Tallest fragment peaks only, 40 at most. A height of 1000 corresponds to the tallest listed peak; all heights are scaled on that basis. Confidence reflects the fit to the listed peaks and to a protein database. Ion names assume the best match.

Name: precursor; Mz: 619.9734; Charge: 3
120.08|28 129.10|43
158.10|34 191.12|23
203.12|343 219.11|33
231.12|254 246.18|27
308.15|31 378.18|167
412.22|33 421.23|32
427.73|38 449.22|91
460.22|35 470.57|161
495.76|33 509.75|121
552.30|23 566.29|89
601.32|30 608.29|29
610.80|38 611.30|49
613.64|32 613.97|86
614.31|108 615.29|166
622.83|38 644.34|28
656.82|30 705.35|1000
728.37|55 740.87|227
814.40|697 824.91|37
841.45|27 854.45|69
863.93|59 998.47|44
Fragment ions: [(246.18, "y2"), (601.32, "y5"), (998.47, "y9"), (656.82, "y12(2+)"), (705.35, "y13(2+)"), (740.87, "y14(2+)"), (814.40, "y15(2+)"), (863.93, "y16(2+)"), (231.12, "b2"), (378.18, "b3"), (449.22, "b4"), (129.10, "y1-H2O"), (203.12, "a2"), (421.23, "a4"), (613.97, "precursor-H2O(3+)"), (191.12, "int. FA-CO"), (219.11, "int. FA"), (412.22, "int. PGEK"), (566.29, "int. PGEKPG"), (120.08, "Imm-F"), (614.31, "precursor-H2O(3+) isotope")]
Sequence: MVFAPGEKPGNEPEEVK
Match confidence: very strong, 99%
Mods: none; Chemical formula: C82H128N20O27S; Precursor mass error: +0.3 ppm; Intensity explained: 77%; Bonds covered: 8 of 16; Observed mass: 1856.898 Da

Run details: The experiment used HCD for fragmentation. Source: synthetic peptides.